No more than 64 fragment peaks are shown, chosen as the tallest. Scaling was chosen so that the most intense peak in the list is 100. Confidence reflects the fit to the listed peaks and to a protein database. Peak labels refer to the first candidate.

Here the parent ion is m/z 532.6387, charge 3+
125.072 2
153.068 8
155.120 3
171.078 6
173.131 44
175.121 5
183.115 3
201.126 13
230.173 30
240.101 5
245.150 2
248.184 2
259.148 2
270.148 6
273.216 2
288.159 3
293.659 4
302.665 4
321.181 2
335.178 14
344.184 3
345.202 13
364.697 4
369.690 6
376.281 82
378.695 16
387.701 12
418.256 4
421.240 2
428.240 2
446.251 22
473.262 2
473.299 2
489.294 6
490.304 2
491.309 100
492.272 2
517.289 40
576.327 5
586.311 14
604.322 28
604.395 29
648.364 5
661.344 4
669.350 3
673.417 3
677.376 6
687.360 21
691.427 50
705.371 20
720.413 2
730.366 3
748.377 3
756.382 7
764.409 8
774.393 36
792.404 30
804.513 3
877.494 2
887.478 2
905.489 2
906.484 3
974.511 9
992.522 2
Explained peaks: y1 376.281, y2 491.309, y3 604.395, y4 691.427, y5 804.513, b1 345.202, b2 446.251, b3 517.289, b4 604.322, b5 705.371, b6 792.404, b7 905.489, b8 992.522, y2-H2O 473.299, y4-H2O 673.417, b2-H2O 428.240, b4-H2O 586.311, b5-H2O 687.360, b6-H2O 774.393, b7-H2O 887.478, b8-H2O 974.511, a2 418.256, a3 489.294, a4 576.327, a5 677.376, a6 764.409, a7 877.494, internal-SI-CO 173.131, internal-SI-H2O 183.115, internal-SI 201.126, internal-SIS-H2O 270.148, internal-SIS 288.159, cleaved tag 230.173
Peptide: [TMT6plex]-DTASTSISLDK[TMT6plex] [99%]
Modifications: a TMT 6/10/11-plex tag on the N-terminus and a TMT 6/10/11-plex tag on K11; Formula: C62[13C]8H120N14[15N]2O25; Calculated mass: 1594.8820 Da; Precursor mass error: +7.7 ppm; Explained intensity: 82%; Bonds covered: 10 of 10; Source protein: Ig domain protein group 2 domain protein (Dhaf_4476, B8FWI0); Organism: Desulfitobacterium hafniense; Neutral mass: 1594.894 Da

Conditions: The sample was sourced from Desulfitobacterium hafniense DCB-2. Sample details: strain: DCB-2; material: cells; extract: OFF-Gel peptide fraction; fraction: 01. Digestion enzyme: trypsin. Spectra from Orbitrap Fusion Lumos, fragmentation method HCD.